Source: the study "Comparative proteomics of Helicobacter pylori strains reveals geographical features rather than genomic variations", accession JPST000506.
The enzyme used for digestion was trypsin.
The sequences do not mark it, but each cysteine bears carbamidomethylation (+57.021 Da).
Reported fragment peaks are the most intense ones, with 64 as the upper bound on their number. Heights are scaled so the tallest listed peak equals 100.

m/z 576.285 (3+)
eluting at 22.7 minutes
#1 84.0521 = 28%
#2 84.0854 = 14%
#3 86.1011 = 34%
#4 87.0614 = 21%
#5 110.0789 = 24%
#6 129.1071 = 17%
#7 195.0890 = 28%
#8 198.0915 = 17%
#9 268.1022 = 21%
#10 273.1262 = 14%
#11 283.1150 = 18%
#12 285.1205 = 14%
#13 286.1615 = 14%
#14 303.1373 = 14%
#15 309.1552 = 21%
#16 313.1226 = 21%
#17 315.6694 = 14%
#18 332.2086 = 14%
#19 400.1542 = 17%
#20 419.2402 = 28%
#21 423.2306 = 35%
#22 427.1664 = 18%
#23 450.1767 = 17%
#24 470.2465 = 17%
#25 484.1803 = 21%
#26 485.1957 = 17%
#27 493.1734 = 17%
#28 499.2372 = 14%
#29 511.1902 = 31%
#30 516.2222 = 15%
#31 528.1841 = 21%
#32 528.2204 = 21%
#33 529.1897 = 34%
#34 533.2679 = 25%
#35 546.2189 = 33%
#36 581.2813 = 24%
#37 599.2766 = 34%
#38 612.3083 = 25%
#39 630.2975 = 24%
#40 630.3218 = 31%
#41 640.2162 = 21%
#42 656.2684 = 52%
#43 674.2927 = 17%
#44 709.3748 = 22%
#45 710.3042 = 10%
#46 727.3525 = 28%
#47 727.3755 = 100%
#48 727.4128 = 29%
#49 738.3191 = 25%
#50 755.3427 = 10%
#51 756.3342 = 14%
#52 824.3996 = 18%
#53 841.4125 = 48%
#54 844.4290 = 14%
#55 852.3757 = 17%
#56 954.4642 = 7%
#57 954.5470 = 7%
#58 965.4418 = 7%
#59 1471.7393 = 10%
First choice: QDSNTQVINPPNSGQK, 90%
PTMs: none
Formula: C70H115N23O28
Calculated monoisotopic mass: 1725.8282 Da
Backbone bonds with an ion: 5 of 15
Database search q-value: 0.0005
From protein: Vacuolating cytotoxin autotransporter (vacA, Q60FL9)
Organism: Helicobacter pylori
Neutral mass: 1725.833 Da
Order not fixed by the main ion series: Q1-T5, Q6-I8, N12-K16
Fragment matches:
309.1552  int NPP
315.6694  y6^2
529.1897  b5-NH3
533.2679  y5
546.2189  b5
612.3083  y6-H2O
630.3218  y6
656.2684  b6-H2O
709.3748  y7-H2O
727.3755  y7
755.3427  b7-H2O
824.3996  y8-NH3
841.4125  y8